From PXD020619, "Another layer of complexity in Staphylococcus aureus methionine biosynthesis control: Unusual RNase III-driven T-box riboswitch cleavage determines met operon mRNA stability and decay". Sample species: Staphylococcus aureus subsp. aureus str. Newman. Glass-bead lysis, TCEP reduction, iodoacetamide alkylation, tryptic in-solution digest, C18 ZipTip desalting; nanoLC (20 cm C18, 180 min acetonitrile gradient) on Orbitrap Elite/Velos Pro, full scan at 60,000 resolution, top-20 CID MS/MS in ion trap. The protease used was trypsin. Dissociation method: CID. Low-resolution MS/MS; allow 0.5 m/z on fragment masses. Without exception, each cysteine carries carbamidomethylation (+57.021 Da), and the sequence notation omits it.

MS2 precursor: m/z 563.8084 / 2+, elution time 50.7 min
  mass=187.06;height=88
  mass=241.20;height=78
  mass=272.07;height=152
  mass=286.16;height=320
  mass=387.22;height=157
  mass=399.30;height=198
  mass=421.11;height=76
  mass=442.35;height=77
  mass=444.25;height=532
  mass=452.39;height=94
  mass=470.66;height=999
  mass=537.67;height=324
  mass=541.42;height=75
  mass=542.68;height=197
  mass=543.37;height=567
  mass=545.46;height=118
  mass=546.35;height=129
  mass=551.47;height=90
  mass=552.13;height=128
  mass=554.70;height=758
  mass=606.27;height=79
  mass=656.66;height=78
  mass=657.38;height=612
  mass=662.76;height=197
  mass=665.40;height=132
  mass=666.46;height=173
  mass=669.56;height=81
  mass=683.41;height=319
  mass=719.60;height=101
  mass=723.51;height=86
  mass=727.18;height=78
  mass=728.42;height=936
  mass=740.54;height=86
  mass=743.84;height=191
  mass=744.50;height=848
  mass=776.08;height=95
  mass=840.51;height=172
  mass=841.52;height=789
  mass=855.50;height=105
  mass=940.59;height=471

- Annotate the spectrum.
  387.22 (y3 +DSR[Label:13C(6)15N(4)]); 444.25 (y4 +G); 543.37 (y5 +V); 657.38 (y6 +N); 728.42 (y7 +A); 841.52 (y8 +I); 421.11 (y8²⁺); 940.59 (y9 +V); 470.66 (y9²⁺); 187.06 (b2 +SV); 286.16 (b3 +V); 399.30 (b4 +I); 683.41 (b7 +ANV); 740.54 (b8 +G); 855.50 (b9 +D); 452.39 (b5-H2O); 665.40 (b7-H2O); 666.46 (b7-NH3); 723.51 (b8-NH3); 442.35 (a5); 272.07 (y2 or y5²⁺); 554.70 (prec-H2O²⁺)

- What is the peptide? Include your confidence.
  SVVIANVGDSR[Label:13C(6)15N(4)], 0.99